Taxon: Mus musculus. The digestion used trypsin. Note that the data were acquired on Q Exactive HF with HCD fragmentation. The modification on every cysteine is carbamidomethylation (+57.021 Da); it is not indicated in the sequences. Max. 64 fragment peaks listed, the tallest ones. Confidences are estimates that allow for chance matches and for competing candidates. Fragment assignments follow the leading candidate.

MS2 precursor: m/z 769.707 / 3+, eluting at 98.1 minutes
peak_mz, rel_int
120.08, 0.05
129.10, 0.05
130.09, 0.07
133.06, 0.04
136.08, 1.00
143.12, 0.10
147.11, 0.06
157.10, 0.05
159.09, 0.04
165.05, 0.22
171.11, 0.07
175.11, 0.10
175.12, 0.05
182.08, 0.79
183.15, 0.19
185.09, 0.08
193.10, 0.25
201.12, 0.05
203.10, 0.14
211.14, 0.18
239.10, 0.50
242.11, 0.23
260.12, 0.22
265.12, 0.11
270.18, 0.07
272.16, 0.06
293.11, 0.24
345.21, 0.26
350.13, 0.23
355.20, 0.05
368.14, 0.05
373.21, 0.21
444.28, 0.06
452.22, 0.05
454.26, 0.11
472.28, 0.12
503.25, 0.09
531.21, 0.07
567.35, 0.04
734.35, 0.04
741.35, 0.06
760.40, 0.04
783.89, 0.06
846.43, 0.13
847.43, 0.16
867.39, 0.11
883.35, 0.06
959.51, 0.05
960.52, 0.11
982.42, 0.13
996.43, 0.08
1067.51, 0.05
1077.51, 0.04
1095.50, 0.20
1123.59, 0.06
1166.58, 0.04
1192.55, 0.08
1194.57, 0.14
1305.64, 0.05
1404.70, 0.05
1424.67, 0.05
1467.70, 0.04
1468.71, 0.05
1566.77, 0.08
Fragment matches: 129.10 [int GV-28] | 136.08 [imm Y] | 143.12 [int GI-28] | 157.10 [int GV] | 171.11 [int GI] | 175.11 [a2] | 182.08 [y1] | 183.15 [int PI-28] | 185.09 [b2-18] | 201.12 [int VT] | 203.10 [b2] | 211.14 [int PI] | 239.10 [y2] | 242.11 [b3-18] | 260.12 [b3] | 265.12 [int YE-28] | 270.18 [int GIV] | 272.16 [int TGI] | 293.11 [int YE] | 345.21 [a4] | 350.13 [y3-18] | 355.20 [b4-18] | 368.14 [y3] | 373.21 [b4] | 444.28 [a5] | 452.22 [int VTHN] | 454.26 [b5-18] | 472.28 [b5] | 503.25 [int PIYE] | 531.21 [y4] | 567.35 [b6-18] | 734.35 [b15(2+)] | 741.35 [y6] | 783.89 [b16(2+)] | 1192.55 [y10] | 1467.70 [b15] | 1468.71 [b15 13C] | 1566.77 [b16]
Best match: TTGIVLDSGDGVTHNVPIYEGY
Confidence: confident, 99%
Elemental formula: C102H155N25O36
Peptide ends: one end was not made by the enzyme